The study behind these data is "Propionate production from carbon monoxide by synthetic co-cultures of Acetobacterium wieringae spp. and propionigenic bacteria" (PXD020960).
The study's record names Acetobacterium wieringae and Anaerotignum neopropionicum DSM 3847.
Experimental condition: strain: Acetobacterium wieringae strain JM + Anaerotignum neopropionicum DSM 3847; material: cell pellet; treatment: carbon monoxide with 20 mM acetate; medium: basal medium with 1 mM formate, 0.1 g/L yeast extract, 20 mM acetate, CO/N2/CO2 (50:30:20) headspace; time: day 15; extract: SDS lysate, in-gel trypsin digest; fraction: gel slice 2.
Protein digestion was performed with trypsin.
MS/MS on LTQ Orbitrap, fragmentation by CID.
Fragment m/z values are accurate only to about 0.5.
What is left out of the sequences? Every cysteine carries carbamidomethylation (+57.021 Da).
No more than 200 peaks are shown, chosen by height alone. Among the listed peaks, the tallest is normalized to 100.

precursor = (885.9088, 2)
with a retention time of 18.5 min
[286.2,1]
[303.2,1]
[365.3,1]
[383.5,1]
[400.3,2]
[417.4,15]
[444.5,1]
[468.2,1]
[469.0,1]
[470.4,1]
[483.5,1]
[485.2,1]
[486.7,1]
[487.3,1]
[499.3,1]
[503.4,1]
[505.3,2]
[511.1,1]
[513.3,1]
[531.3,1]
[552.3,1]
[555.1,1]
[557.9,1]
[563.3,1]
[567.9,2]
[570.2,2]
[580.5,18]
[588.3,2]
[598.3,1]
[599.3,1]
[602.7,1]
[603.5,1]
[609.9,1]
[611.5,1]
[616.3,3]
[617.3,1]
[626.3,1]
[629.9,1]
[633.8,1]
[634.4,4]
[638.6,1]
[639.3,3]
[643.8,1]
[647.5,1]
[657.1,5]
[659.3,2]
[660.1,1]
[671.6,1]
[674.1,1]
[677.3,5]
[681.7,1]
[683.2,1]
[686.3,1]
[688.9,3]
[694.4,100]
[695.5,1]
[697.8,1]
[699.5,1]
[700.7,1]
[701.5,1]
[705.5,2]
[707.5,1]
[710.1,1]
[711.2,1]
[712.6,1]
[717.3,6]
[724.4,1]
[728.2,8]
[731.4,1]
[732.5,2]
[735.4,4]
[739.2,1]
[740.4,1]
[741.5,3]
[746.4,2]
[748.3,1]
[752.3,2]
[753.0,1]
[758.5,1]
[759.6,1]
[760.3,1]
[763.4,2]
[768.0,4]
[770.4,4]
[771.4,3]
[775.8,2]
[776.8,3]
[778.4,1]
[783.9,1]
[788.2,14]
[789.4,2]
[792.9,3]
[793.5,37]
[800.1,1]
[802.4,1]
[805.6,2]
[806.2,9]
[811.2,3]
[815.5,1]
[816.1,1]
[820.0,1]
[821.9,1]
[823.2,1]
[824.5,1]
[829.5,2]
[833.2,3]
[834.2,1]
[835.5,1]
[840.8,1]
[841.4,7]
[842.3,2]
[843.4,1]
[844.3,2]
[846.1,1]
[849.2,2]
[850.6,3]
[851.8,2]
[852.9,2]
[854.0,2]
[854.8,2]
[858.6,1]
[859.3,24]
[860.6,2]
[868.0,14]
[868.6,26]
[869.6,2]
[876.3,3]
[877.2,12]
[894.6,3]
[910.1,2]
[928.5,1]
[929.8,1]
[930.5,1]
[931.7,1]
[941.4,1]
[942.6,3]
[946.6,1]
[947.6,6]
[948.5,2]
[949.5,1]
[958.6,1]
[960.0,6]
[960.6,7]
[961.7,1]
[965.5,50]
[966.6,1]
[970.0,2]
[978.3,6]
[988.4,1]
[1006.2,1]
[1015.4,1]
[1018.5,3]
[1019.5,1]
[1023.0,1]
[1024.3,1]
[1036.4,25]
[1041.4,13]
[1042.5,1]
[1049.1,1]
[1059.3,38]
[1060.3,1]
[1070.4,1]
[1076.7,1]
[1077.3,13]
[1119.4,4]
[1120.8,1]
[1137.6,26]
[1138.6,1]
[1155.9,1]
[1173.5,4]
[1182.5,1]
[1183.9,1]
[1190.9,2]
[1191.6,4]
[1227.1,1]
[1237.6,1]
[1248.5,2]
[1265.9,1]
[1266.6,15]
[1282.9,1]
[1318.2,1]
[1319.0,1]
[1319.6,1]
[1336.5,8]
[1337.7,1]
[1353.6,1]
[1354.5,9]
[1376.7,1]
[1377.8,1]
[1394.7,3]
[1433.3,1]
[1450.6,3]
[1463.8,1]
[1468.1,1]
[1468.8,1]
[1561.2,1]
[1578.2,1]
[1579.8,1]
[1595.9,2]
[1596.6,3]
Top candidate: MSASQETAATVNYNQR
Confidence in the match: 0.99
Modifications: none
Formula: C71H115N23O28S
Monoisotopic mass: 1769.8003 Da
Mass error: +1.6 ppm
Intensity explained: 58%
Observed mass: 1769.803 Da
Ion assignments:
y3 +NQR	417.4
y4 +Y	580.5
y5 +N	694.4
y6 +V	793.5
y7 +T	894.6
y8 +A	965.5
y9 +A	1036.4
y10 +T	1137.6
y11 +E	1266.6
y12 +Q	1394.7
y13 2+ +S	741.5
y14 2+ +A	776.8
b7	735.4
b8 +A	806.2
b10 +AT	978.3
b11 +V	1077.3
b12 +N	1191.6
b13 +Y	1354.5
b15 +NQ	1596.6
y3-NH3	400.3
y5-NH3	677.3
y8-H2O	947.6
y9-H2O	1018.5
y10-H2O	1119.4
y11-H2O	1248.5
b6-H2O	616.3
b7-H2O	717.3
b8-H2O	788.2
b9-H2O	859.3
b10-H2O	960.6
b12-H2O	1173.5
b13-H2O	1336.5
b14-H2O	1450.6
b6-H2O 13C	617.3
y5 13C	695.5
y8-H2O 13C	948.5
b10-H2O 13C	961.7
y8 13C	966.6
y9-H2O 13C	1019.5
y10 13C	1138.6